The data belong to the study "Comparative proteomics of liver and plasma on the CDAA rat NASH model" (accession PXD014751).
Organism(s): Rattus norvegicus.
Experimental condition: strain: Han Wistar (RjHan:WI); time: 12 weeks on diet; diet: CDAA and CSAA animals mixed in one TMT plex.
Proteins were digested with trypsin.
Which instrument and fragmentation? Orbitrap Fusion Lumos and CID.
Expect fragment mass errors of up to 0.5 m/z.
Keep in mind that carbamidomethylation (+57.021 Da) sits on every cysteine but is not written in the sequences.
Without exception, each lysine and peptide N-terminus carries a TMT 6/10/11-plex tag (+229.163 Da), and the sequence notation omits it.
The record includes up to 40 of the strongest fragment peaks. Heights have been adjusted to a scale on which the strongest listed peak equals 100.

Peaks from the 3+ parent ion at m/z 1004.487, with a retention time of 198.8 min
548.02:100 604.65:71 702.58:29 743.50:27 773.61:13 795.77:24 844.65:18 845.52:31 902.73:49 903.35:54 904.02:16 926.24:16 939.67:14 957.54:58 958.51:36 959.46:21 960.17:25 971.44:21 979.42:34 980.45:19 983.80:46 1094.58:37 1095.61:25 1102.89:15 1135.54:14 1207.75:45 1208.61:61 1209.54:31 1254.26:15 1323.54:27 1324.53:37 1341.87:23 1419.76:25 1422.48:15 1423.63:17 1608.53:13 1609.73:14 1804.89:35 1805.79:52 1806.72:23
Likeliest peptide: TPLSDTLHLPVWVDNDGNCAAMAER [almost certain, 99%]
Modified residues: only the fixed ones; Calculated monoisotopic mass: 3010.4480 Da; Share of listed intensity explained: 62%; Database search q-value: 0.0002; Neutral mass: 3010.439 Da
Explained peaks: 548.02 -> b8++ or y10++, 604.65 -> b9++ or y11++, 702.58 -> b11++, 743.50 -> b5, 795.77 -> b12++ or y21+++, 844.65 -> b6, 902.73 -> b14++, 939.67 -> b7-H2O, 957.54 -> b7, 958.51 -> b7 isotope, 979.42 -> y9, 980.45 -> y9 isotope, 1094.58 -> y10 or b8, 1102.89 -> b18++, 1207.75 -> b9, 1208.61 -> y11, 1209.54 -> y11 isotope, 1323.54 -> y12, 1422.48 -> y13, 1608.53 -> y14, 1609.73 -> y14 isotope, 1804.89 -> y16